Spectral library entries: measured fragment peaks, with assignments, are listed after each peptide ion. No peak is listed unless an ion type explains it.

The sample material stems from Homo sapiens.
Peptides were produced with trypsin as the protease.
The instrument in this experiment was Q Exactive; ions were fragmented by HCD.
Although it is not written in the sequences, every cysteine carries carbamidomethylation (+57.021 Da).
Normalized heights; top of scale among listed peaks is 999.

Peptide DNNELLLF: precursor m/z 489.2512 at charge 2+
102.06 50 imm E
120.08 999 imm F
166.09 788 y1
230.08 72 b2
279.17 101 y2
357.18 68 int. NEL
456.13 61 b4-NH3
473.16 109 b4
569.22 65 b5-NH3
586.24 69 b5
682.31 35 b6-NH3
Confidence: highly likely